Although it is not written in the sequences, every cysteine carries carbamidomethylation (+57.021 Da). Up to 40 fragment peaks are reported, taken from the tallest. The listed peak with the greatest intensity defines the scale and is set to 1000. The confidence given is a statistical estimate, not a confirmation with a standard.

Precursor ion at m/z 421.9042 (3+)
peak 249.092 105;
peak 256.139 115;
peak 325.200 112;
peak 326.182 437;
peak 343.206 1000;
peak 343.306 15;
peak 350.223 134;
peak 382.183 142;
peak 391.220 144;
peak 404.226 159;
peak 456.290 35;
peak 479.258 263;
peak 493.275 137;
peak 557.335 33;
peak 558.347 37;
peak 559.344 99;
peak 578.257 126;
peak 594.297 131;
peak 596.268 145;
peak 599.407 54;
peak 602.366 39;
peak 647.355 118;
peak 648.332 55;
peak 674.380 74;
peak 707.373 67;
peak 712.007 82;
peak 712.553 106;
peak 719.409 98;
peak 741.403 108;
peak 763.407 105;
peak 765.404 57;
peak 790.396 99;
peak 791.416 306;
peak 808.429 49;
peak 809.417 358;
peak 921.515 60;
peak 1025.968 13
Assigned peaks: y3 (343.206), y4 (456.290), y5 (557.335), b3 (350.223), b4 (479.258), b6 (707.373), b7 (808.429), b8 (921.515), y3-H2O (325.200), y3-NH3 (326.182), b7-H2O (790.396), internal LHEL (493.275)
Proposed peptide: VLHELDTLPAR (prob. 99%)
Modifications: none | Elemental formula: C56H94N16O17 | Mass error: -5.9 ppm | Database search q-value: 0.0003 | Measured neutral mass: 1262.691 Da | Residues the ladder does not order: V1-H3, L5-D6, P9-R11

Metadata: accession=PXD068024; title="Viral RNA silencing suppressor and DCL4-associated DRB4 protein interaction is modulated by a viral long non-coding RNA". The sample is from Nicotiana benthamiana. Recorded for this sample: material: leaf; treatment: TurboID-EYFP-p14 (bait); extract: streptavidin enrichment of biotinylated proteins; dose: 200 µM biotin; time: 40 h post-infiltration plus 6 h biotin; method: timsTOF Pro 2, DDA. For digestion, trypsin was used.